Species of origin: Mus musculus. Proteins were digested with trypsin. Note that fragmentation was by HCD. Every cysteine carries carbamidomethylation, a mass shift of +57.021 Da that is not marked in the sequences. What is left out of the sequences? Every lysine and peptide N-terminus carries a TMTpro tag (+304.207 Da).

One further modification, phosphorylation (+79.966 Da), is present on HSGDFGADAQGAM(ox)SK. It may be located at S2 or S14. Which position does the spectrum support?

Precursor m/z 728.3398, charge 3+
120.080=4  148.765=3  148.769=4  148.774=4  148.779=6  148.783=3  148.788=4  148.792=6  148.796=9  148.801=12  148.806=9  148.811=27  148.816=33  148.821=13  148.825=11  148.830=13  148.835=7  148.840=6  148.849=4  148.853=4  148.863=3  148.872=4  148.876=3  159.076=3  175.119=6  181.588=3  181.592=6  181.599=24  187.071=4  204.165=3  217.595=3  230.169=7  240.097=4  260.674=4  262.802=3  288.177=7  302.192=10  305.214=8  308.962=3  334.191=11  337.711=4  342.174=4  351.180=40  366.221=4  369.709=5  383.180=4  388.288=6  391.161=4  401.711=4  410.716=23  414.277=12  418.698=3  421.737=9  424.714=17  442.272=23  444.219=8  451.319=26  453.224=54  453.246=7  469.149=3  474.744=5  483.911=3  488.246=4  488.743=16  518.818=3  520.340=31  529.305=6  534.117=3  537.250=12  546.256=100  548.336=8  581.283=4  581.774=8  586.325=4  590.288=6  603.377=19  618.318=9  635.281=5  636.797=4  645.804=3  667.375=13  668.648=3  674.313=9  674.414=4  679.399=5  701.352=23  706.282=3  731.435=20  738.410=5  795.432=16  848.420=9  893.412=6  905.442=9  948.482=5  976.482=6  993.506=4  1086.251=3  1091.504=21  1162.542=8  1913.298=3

Modification at S14 explains b4++ at 351.180, b6++ at 453.224 and b8++ at 546.256; modification at S2 does not. The location is S14: HSGDFGADAQGAM(ox)S(ph)K.

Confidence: 99%
Assignments:
- y1, 451.319
- y2, 618.318
- y3++, 383.180
- y4++, 418.698
- y5, 893.412
- b1, 442.272
- b2, 529.305
- b3, 586.325
- b4, 701.352
- b4++, 351.180
- b5, 848.420
- b5++, 424.714
- b6, 905.442
- b6++, 453.224
- b7, 976.482
- b7++, 488.743
- b8, 1091.504
- b8++, 546.256
- b9, 1162.542
- b9++, 581.774
- b10++, 645.804
- b11++, 674.313
- y2-H3PO4, 520.340
- y2-H3PO4++, 260.674
- y3-H3PO4, 667.375
- y3-H3PO4++, 334.191
- y4-H3PO4, 738.410
- y4-H3PO4++, 369.709
- y5-H3PO4, 795.432
- b4-H2O++, 342.174
- b6-H2O++, 444.219
- b8-H2O++, 537.250
- b10-H2O++, 636.797
- a1, 414.277
- a7, 948.482
- internal-AD-CO, 159.076
- internal-AD, 187.071
- internal-DFGA, 391.161
- immonium F, 120.080
- whole tag, 305.214